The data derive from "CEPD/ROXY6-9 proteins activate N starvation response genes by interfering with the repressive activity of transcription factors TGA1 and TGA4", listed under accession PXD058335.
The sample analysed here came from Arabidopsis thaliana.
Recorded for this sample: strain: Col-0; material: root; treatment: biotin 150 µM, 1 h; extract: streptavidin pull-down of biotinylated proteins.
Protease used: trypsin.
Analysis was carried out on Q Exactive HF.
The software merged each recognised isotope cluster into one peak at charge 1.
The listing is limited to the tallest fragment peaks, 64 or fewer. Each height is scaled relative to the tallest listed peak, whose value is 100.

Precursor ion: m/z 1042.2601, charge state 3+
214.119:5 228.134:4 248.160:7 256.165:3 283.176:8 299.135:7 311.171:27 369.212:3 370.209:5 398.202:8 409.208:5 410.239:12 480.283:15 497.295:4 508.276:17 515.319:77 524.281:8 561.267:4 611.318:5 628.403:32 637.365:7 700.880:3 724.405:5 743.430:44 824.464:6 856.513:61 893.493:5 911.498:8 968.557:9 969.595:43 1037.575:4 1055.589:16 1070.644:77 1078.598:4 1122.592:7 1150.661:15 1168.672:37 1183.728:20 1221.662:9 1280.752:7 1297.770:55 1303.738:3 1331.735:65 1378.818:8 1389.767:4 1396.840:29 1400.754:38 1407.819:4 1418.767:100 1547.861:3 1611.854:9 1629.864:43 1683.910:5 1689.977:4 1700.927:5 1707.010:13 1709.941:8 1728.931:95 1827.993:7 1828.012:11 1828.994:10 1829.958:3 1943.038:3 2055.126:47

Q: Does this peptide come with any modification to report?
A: Yes, modified as follows: cyclisation to pyroglutamate on the N-terminus.

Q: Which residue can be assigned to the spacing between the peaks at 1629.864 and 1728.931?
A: It works out to 99.067, which fits valine (V) (residue mass 99.068).

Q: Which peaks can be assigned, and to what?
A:
ion	m/z
y2 +TK	248.160
y5 +PGL	515.319
y6 +L	628.403
y7 +D	743.430
y8 +I	856.513
y9 +L	969.595
y10 +T	1070.644
y11 +L	1183.728
y12 +N	1297.770
y13 +V	1396.840
y16 +PNV	1707.010
b4	409.208
b5 +V	508.276
b9	968.557
b10 +S	1055.589
b11 +I	1168.672
b12 +Y	1331.735
b13 +S	1418.767
b15 +PN	1629.864
b16 +V	1728.931
b17 +V	1827.993
b19 +NL	2055.126
b20++ +T	1078.598
y12-NH3	1280.752
y13-H2O	1378.818
y16-NH3	1689.977
b10-H2O	1037.575
b11-H2O	1150.661
b13-H2O	1400.754
b13-H2O++	700.880
b15-H2O	1611.854
a5	480.283
a12	1303.738
a16	1700.927
int(NV)	214.119
int(NL)	228.134
int(SPN)	299.135
int(PNV)	311.171
int(PGLT)	369.212
int(SPNV)	398.202
int(PNVV)	410.239
int(PNVVN)	524.281
int(PNVVNL)	637.365
b17 13C	1828.994

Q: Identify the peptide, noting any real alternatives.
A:
1. (-17.03)-QISPVPIHLSIYSPNVVNLTLIDLPGLTK: near certain

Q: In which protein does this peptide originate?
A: Phragmoplastin DRP1E (DRP1E, Q9FNX5), residues 126 to 154 (not unique: other genes encoding it, 2).